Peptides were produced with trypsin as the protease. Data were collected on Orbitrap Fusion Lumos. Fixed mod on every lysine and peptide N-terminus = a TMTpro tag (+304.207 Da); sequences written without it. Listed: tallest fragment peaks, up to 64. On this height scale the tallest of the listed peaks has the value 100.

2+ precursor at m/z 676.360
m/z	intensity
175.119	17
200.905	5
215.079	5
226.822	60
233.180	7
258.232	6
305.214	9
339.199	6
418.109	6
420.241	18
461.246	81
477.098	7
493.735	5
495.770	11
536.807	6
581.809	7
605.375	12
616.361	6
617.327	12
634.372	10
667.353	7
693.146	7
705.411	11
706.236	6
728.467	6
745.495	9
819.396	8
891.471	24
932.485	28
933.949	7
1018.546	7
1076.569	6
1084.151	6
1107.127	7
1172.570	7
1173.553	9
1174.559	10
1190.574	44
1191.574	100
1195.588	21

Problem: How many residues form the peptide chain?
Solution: It has 10 residues.

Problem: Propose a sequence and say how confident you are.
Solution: DLTAADGQTR [99%]

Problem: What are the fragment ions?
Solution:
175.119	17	y1
200.905	5	?
215.079	5	?
226.822	60	?
233.180	7	?
258.232	6	?
305.214	9	whole tag
339.199	6	?
418.109	6	?
420.241	18	b1
461.246	81	y4
477.098	7	?
493.735	5	?
495.770	11	?
536.807	6	?
581.809	7	?
605.375	12	?
616.361	6	b3-H2O
617.327	12	?
634.372	10	b3
667.353	7	parent-H2O^2
693.146	7	?
705.411	11	b4
706.236	6	?
728.467	6	?
745.495	9	?
819.396	8	y8
891.471	24	b6
932.485	28	y9
933.949	7	?
1018.546	7	?
1076.569	6	?
1084.151	6	?
1107.127	7	?
1172.570	7	?
1173.553	9	?
1174.559	10	?
1190.574	44	?
1191.574	100	?
1195.588	21	?

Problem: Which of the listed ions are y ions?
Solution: y1, y4, y8 and y9.

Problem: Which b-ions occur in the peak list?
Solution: b1, b3, b4 and b6.

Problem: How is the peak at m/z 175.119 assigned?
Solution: mz=175.119; ion=y1; description=the last residue (R), charge 1+